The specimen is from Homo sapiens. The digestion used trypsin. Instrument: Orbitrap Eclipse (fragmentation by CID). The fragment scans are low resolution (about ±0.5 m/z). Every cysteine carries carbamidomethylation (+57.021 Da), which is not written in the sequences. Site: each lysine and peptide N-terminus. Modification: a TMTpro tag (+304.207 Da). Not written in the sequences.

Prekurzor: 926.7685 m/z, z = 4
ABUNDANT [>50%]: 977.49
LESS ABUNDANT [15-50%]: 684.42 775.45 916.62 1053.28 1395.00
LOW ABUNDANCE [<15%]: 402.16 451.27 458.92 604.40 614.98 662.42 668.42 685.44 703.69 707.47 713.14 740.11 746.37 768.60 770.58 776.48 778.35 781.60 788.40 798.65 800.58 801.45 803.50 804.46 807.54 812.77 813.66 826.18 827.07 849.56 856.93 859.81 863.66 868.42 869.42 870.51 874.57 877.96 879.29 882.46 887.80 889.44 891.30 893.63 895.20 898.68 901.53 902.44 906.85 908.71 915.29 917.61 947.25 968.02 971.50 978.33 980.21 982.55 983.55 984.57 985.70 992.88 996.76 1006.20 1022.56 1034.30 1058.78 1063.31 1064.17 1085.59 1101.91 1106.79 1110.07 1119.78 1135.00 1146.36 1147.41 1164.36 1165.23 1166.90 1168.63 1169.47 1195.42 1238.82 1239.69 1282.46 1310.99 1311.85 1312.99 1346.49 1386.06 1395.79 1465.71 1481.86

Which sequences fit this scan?
AQIADLPAGSSGNILVELDEAQKPYLVQR (99%)

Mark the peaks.
y6 = 775.45 | y6 isotope = 776.48 | b14²⁺ = 800.58 | b5 = 803.50 | b5 isotope = 804.46 | b6 = 916.62 | b6 isotope = 917.61 | b23³⁺ = 977.49 | y14²⁺ = 996.76 | y15²⁺ = 1053.28 | y18²⁺ = 1195.42 | y21²⁺ = 1310.99 | y23²⁺ = 1395.00

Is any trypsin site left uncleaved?
Missed sites: 0.

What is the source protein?
TATA-binding protein-associated factor 172 (BTAF1, O14981), residues 996 to 1024.

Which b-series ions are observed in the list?
b5, b6, b14 and b23.